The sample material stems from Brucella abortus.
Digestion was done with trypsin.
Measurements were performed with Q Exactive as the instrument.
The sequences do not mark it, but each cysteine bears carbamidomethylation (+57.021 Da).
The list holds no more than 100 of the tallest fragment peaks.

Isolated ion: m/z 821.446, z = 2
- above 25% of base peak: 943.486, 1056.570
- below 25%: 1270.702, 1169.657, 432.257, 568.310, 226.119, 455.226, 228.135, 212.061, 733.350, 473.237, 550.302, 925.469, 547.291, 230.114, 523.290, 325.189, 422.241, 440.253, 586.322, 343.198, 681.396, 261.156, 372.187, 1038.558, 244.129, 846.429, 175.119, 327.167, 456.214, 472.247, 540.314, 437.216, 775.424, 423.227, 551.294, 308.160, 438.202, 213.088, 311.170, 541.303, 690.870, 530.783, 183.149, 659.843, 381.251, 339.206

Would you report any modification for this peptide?
Modified: yes (deamidation on N12).

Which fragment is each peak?
175.119: y1 +R; 432.257: y4 +GSL; 733.350: y7 +GEN[+0.9840]; 846.429: y8 +L; 943.486: y9 +P; 472.247: y9^2; 1056.570: y10 +I; 1169.657: y11 +I; 1270.702: y12 +T; 244.129: b3 +GSV; 372.187: b4 +Q; 473.237: b5 +T; 586.322: b6 +I; 925.469: y9-H2O; 1038.558: y10-H2O; 226.119: b3-H2O; 455.226: b5-H2O; 456.214: b5-NH3; 568.310: b6-H2O; 681.396: b7-H2O; 228.135: VQ internal; 230.114: QT internal; 325.189: QTI-H2O internal; 343.198: QTI internal; 381.251: IPLG internal

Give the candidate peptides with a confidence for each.
GSVQTIIPLGEN[+0.9840]GSLR
Reliability: 99%

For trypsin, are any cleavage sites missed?
Missed sites: 0.

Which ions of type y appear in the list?
y1, y4, y7, y8, y9, y10, y11 and y12.